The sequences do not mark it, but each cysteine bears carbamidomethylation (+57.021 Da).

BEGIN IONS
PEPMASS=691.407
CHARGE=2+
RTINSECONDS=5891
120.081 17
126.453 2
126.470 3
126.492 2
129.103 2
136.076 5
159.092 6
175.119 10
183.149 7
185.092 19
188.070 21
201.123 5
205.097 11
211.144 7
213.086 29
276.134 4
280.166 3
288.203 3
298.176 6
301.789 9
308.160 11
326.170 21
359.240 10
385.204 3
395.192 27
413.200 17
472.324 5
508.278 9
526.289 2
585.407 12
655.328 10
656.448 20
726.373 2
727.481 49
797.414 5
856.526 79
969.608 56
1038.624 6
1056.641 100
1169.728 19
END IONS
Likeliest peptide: DPLSLEAALIAIR
Probability correct: 99%
Molecular formula: C62H108N16O19; Monoisotopic mass: 1380.7977 Da; Share of listed intensity explained: 86%; Bond coverage: 11 of 12; Source protein: UBC core domain-containing protein (SMACR_03355, A0A8S8ZEU0); Precursor neutral mass: 1380.799 Da; Stretches of unproven order: D1-P2
Interpreted peaks:
- y1, 175.119
- internal-PL-CO, 183.149
- a2, 185.092
- internal-LS, 201.123
- internal-PL, 211.144
- b2, 213.086
- y2, 288.203
- a3, 298.176
- b3-H2O, 308.160
- b3, 326.170
- y3, 359.240
- b4-H2O, 395.192
- b4, 413.200
- y4, 472.324
- b5-H2O, 508.278
- b5, 526.289
- y5, 585.407
- b6, 655.328
- y6, 656.448
- b7, 726.373
- y7, 727.481
- b8, 797.414
- y8, 856.526
- y9, 969.608
- y10-H2O, 1038.624
- y10, 1056.641
- y11, 1169.728

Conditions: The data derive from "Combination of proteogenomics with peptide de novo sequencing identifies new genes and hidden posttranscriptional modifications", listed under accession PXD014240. The biological source of the sample is Sordaria macrospora. The sample: strain: R19027 (wild type); genotype: wild type; genome: PRJNA391581; material: mycelium; time: 7 days; medium: BMM liquid medium; method: trypsin digestion, pH 8. Digestion: trypsin.